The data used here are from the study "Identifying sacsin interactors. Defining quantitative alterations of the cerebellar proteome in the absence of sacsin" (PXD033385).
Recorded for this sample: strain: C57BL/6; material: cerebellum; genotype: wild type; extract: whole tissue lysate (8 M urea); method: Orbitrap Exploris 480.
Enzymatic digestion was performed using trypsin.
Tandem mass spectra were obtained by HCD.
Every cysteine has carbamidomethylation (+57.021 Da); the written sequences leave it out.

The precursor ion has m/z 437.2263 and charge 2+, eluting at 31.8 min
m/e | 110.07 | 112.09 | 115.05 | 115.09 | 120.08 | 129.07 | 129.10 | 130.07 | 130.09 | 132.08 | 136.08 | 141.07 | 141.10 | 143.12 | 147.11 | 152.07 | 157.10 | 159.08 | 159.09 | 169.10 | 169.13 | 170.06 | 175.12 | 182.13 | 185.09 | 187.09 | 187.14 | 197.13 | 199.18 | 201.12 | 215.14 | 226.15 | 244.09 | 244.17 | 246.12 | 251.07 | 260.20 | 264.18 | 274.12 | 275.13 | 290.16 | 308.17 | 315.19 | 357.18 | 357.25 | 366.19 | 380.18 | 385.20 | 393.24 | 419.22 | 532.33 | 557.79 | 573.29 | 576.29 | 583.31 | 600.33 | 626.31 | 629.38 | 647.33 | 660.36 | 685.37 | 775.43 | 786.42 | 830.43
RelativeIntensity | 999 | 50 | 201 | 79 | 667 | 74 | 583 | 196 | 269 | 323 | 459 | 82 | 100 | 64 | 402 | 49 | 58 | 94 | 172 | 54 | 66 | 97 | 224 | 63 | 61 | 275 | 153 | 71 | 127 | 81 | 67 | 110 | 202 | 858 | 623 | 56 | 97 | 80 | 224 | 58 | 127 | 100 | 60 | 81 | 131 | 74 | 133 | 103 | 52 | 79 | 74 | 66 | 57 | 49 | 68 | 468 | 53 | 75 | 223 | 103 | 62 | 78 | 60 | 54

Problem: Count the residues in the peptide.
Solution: Its length is 7 residues.

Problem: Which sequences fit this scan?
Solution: SWNELPK (98%)

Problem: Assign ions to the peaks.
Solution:
ion	m/z
y1	147.11
y2	244.17
y3	357.25
y5	600.33
y6	786.42
b2	274.12
y1-H2O	129.10
y1-NH3	130.09
y2-H2O	226.15
y5-NH3	583.31
y6-NH3^2	385.20
a2	246.12
internal NEL	357.18
imm. W	159.09

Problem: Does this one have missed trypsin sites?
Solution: None.

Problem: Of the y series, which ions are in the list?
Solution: y1, y2, y3, y5 and y6.